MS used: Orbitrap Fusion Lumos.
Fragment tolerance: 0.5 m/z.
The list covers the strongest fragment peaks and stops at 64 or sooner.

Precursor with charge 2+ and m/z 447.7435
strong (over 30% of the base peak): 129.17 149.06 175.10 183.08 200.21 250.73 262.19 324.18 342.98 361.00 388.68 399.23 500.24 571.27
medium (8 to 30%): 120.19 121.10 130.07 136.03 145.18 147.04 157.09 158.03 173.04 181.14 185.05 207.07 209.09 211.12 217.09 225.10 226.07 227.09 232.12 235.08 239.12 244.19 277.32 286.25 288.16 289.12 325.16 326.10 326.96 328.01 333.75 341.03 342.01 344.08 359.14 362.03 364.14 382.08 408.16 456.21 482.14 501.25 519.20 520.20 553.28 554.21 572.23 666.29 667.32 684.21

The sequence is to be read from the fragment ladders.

Given a precursor m/z of 447.7435 and a charge of 2+, the neutral mass equals 893.472 Da.

We read the y series from the C-terminus, starting from water plus a proton (19.018):
y1 175.10: +156.08 = R
y2 262.19: +87.09 = S
y3 399.23: +137.04 = H
y4 500.24: +101.01 = T
y5 571.27: +71.03 = A
Between the last y ion and the whole peptide (MH+): 323.21 = tentatively H + W, order unknown

Take a proton (1.007) as the start and read the b series from the N-terminus:
b2 211.12: +210.11 = tentatively L/I + P, order unknown
b3 324.18: +113.06 = L/I

From these steps alone: [gap 210.11]LATHSR. Leu and Ile weigh the same, so both are written L.

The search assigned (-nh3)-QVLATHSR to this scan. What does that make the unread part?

210.11 = (-nh3)-QV (calculated 210.100)
The peptide's calculated mass is 893.472 Da.

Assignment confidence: 0.99
Fragment assignments: 157.09 y1-18, 175.10 y1, 183.08 a2, 211.12 b2, 250.73 y4^2, 262.19 y2, 286.25 y5^2, 324.18 b3, 342.98 y6^2, 399.23 y3, 500.24 y4, 501.25 y4 M+1, 553.28 y5-18, 571.27 y5, 572.23 y5 M+1, 667.32 y6-17